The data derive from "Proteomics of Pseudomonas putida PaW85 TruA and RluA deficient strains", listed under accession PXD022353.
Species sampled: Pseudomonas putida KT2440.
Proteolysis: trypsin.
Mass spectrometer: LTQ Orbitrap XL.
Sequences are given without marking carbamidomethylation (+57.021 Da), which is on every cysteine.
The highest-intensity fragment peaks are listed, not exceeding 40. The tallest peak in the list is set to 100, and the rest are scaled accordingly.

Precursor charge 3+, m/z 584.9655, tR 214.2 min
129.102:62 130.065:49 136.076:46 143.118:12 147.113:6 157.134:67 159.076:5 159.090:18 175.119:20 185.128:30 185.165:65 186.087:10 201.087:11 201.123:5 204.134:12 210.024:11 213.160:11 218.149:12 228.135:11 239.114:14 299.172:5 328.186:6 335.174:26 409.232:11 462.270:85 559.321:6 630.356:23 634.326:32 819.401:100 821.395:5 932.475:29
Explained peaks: 147.113 is y1 +K, 204.134 is y2 +G, 335.174 is y3 +M, 634.326 is y6 +GLE, 819.401 is y8 +GQ, 159.076 is b2 +AS, 821.395 is b8, 129.102 is y1-H2O, 299.172 is int IGQ, 136.076 is Y immonium
Peptide: ASSVAEYLIGQGLEMGK [high]
Mods: none; Calculated monoisotopic mass: 1751.8764 Da; Precursor mass error: -1.0 ppm; Cleavages seen: 7 of 16; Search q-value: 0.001; Species: Pseudomonas putida; Neutral mass: 1751.875 Da